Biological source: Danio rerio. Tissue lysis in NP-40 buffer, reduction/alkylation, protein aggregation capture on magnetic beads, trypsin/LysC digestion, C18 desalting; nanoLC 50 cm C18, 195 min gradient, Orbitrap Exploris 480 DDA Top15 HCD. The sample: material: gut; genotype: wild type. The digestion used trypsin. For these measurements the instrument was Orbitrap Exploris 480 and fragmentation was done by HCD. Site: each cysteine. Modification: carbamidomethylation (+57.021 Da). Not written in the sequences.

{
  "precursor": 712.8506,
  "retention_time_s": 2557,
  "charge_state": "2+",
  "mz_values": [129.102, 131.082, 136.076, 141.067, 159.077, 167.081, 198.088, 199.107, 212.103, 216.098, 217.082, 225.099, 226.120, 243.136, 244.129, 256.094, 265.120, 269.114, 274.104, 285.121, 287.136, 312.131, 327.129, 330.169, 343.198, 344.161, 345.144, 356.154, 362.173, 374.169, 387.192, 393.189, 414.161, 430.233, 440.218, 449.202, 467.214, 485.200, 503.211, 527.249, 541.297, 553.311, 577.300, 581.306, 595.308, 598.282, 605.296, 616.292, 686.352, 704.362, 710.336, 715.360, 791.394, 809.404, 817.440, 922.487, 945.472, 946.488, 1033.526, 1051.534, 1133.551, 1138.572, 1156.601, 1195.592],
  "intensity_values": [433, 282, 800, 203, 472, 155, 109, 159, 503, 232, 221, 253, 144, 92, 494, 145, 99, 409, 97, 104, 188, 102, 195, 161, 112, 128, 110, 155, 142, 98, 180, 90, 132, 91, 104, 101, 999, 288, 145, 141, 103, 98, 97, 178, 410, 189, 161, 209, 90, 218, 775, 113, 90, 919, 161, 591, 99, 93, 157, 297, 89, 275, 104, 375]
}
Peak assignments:
ion	m/z
a2	131.082
imm Y	136.076
b2-H2O	141.067
b2	159.077
int. SAG-H2O	198.088
int. PT	199.107
b3-H2O	212.103
int. SAG	216.098
int. SE	217.082
int. EL	243.136
int. DK	244.129
int. GSE-H2O	256.094
int. TY	265.120
y2	269.114
int. GSE	274.104
b4	287.136
int. SEL	330.169
int. VDK	343.198
int. PTY-H2O	344.161
int. AGSE	345.144
b5-H2O	356.154
int. PTY	362.173
b5	374.169
y4-H2O	449.202
y4	467.214
b6-H2O	485.200
b6	503.211
y5-H2O	577.300
y5	595.308
b7-H2O	598.282
b7	616.292
y6	710.336
b8	715.360
y7-H2O	791.394
y7	809.404
y8	922.487
y9-H2O	1033.526
y9	1051.534
y10	1138.572
b12	1156.601
y11	1195.592
Proposed peptides: {"ASAGSELVDKPTYS": "99%"}
Modifications: none; Precursor error: +2.5 ppm; Explained intensity: 77%; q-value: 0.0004; Source protein: Apolipoprotein Bb, tandem duplicate 1 isoform X1 (apobb.1, A0A8M2B7H0); Protein positions: 1315-1328; Protein's organism: Danio rerio; Precursor neutral mass: 1423.687 Da; Stretches of unproven order: A1-S2, P11-T12, Y13-S14